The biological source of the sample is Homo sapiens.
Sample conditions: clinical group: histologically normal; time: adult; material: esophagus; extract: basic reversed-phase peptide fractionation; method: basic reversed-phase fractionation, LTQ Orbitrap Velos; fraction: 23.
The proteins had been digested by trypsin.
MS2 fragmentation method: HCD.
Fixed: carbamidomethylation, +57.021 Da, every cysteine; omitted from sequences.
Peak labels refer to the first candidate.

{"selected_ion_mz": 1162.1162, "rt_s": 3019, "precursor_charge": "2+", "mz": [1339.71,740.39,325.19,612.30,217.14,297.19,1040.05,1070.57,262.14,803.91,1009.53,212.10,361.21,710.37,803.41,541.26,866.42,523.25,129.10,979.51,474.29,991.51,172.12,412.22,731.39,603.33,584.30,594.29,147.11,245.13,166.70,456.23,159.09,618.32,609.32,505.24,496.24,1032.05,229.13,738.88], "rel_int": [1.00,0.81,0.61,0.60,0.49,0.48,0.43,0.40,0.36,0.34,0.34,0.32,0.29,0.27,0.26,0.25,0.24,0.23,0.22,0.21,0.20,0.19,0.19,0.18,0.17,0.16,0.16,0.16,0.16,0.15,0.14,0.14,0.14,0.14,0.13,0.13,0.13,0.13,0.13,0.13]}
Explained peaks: 147.11 is y1 +K, 262.14 is y2 +D, 361.21 is y3 +V, 474.29 is y4 +I, 603.33 is y5 +E, 731.39 is y6 +Q, 1070.57 is y9 +PEI, 1339.71 is y12 +PAT, 1040.05 is y20^2, 245.13 is b2 +MI, 456.23 is b5 +PGG, 129.10 is y1-H2O, 217.14 is a2, 212.10 is int. PGG, 297.19 is int. AKP, 325.19 is int. IPGG, 412.22 is int. PGGLS, 496.24 is int. PATPE, 541.26 is int. PGGLSE, 609.32 is int. PATPEI, 710.37 is int. PEIQEI
Assignment: MIPGGLSEAKPATPEIQEIVDK
Conf.: high
Modifications: none
Formula: C102H171N25O34S
Share of listed intensity explained: 58%
Bond coverage: 10 of 21
Protein: Cystatin-A (CSTA, P01040)
Residues: 1-22
Taxon: Homo sapiens
Stretches of unproven order: M1-I2, P3-G5, L6-K10, P11-T13, P14-I16